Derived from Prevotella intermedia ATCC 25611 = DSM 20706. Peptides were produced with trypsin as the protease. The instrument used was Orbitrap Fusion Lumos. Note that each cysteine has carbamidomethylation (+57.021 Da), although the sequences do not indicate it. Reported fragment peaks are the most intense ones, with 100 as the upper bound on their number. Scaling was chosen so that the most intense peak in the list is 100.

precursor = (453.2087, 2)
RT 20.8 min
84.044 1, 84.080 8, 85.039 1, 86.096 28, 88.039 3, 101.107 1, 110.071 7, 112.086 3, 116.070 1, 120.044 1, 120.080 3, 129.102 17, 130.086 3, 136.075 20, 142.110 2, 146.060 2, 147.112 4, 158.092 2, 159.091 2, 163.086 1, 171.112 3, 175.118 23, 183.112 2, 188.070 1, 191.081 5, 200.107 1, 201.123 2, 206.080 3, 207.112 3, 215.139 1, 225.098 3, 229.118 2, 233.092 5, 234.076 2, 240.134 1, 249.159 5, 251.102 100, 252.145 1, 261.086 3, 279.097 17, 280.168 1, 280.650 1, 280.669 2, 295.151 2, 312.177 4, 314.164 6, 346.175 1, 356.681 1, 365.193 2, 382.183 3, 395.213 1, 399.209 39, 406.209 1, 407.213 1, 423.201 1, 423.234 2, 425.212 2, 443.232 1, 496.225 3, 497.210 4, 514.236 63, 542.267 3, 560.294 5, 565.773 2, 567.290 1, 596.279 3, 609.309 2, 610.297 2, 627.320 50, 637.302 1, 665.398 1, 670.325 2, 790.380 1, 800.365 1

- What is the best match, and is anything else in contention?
  1. DYIDSHR	secure

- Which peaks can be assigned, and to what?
  * 86.096 = immonium L/I
* 88.039 = a1
* 110.071 = immonium H
* 112.086 = immonium R-17
* 136.075 = immonium Y
* 158.092 = y1-17
* 175.118 = y1
* 201.123 = int ID-28
* 225.098 = int SH
* 229.118 = int ID
* 251.102 = a2
* 261.086 = b2-18
* 279.097 = b2
* 295.151 = y2-17
* 312.177 = y2
* 314.164 = y5^2+
* 382.183 = y3-17
* 399.209 = y3
* 496.225 = y4-18
* 497.210 = y4-17
* 514.236 = y4
* 609.309 = y5-18
* 610.297 = y5-17
* 627.320 = y5
* 790.380 = y6

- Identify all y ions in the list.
  y1, y2, y3, y4, y5 and y6.

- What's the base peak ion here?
  m/z: 251.102 | Ion: a2 | Description: the first 2 residues (DY), charge 1+, minus CO